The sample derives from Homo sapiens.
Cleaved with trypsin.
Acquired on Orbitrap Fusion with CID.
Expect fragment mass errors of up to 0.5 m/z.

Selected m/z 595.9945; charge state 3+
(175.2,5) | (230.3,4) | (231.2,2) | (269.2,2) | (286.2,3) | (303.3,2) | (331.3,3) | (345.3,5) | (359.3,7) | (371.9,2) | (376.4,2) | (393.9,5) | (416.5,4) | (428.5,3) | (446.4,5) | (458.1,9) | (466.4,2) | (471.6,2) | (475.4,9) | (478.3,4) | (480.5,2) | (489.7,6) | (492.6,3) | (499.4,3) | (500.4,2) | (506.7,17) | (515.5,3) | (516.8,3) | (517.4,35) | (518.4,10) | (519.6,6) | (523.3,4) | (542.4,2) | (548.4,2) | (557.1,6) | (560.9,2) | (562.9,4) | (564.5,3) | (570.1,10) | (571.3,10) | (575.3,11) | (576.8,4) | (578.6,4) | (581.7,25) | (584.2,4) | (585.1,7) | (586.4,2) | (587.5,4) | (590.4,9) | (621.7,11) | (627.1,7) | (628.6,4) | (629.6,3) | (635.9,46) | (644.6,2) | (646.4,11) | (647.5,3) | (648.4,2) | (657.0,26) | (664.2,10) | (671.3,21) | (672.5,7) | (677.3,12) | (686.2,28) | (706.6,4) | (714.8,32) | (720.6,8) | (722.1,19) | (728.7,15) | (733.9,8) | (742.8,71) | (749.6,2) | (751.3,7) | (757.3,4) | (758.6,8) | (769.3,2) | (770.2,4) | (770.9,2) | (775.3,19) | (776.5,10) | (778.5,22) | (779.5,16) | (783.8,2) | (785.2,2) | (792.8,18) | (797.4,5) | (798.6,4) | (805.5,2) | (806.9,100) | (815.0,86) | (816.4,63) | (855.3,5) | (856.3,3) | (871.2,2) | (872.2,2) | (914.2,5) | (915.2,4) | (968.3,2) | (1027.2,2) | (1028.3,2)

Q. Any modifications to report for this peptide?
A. Yes, the peptide bears a TMT 6/10/11-plex tag on the N-terminus.

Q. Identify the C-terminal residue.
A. The residue is arginine (R).

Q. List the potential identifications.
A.
* (tmt)-ESAPGALREETLQR: 99%

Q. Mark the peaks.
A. {"y(1)+": 175.2, "y(2)+": 303.3, "a(1)+": 331.3, "b(1)+": 359.3, "y(3)+": 416.5, "b(2)+": 446.4, "y(7)++": 466.4, "b(8)++": 506.7, "y(4)+ or b(3)+": 517.4, "p-H2O+++": 590.4, "y(5)+": 646.4, "y(5)+ iso1": 647.5, "y(12)++ or b(5)+": 671.3, "b(11)++": 686.2, "y(13)++": 714.8, "b(12)++": 742.8, "y(6)+": 775.3, "y(6)+ iso1": 776.5}

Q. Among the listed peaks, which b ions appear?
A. b1, b2, b8, b11 and b12.

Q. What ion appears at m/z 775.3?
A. m/z 775.3 is labelled y(6)+, which refers to the last 6 residues (EETLQR), charge 1+.